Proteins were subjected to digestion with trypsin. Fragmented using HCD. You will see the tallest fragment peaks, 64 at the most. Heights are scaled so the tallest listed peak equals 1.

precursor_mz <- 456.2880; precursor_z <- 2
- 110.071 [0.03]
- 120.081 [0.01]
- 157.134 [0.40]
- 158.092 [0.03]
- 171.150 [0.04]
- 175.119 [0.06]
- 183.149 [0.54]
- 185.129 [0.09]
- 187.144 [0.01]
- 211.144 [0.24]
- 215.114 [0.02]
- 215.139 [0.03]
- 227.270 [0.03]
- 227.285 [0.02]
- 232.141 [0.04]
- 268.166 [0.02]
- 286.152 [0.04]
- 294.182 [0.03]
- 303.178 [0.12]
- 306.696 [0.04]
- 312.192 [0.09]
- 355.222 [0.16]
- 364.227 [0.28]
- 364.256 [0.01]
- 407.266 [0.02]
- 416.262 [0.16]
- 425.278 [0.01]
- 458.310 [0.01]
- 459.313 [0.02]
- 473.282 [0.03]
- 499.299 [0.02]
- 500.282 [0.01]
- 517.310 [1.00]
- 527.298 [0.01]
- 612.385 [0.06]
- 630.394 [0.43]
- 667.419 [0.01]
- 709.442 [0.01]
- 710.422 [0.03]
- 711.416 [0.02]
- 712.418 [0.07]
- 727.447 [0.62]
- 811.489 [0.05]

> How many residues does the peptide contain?
Residue count: 9.

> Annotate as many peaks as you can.
y1 +R: 175.119
y2 +G: 232.141
y3 +A: 303.178
y4 +L: 416.262
y5 +T: 517.310
y6 +L: 630.394
y7 +P: 727.447
y7(2+): 364.227
b2 +AL: 185.129
y1-NH3: 158.092
y2-NH3: 215.114
y3-NH3: 286.152
y5-H2O: 499.299
y5-NH3: 500.282
y6-H2O: 612.385
y6-H2O(2+): 306.696
y7-H2O: 709.442
y7-NH3: 710.422
y7-H2O(2+): 355.222
a2: 157.134
internal-LP-CO: 183.149
internal-LT-CO: 187.144
internal-LP: 211.144
internal-LT: 215.139
internal-PLT-H2O: 294.182
internal-PLT: 312.192
internal-LPLT: 425.278

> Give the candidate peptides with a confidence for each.
1) ALPLTLAGR (confidence 99%)

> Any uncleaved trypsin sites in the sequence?
The peptide contains none.